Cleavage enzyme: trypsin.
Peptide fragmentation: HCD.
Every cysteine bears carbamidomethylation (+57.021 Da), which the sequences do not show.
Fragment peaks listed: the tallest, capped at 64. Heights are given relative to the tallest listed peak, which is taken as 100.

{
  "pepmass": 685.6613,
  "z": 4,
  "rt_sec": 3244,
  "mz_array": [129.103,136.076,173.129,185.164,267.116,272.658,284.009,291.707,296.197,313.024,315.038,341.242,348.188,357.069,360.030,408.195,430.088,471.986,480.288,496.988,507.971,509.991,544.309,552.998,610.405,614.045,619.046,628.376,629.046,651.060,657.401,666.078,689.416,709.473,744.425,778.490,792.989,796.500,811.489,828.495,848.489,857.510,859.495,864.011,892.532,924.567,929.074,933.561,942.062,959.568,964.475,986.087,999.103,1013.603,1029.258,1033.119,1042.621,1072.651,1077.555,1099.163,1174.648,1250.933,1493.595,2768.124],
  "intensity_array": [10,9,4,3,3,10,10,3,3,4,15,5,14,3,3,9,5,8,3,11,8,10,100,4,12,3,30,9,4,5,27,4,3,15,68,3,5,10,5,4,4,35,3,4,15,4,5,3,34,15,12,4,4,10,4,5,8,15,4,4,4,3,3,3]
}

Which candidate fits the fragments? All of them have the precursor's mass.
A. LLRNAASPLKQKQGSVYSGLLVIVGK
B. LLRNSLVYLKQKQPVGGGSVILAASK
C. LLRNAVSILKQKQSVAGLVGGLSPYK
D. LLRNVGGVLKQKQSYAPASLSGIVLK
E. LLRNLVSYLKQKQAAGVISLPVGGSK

Option E: LLRNLVSYLKQKQAAGVISLPVGGSK. The b and y ion matches total 0 for A, 5 for B, 0 for C, 1 for D and 20 for E.

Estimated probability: 99%
Labelled peaks:
544.31 → y6+
744.43 → y8+
857.51 → y9+
942.06 → b17++
657.40 → y7+
959.57 → b8+
709.47 → b6+
1072.65 → b9+
892.53 → b16++
348.19 → y4+
610.41 → b5+
272.66 → y6++
129.10 → y1-H2O+
1013.60 → y11+
796.50 → b7+
136.08 → imm(Y)
628.38 → b17+++
1033.12 → b19-H2O++
792.99 → b13++
828.50 → b14++
864.01 → b15++
666.08 → b18+++
933.56 → b17-NH3++
778.49 → b7-H2O+
480.29 → b8++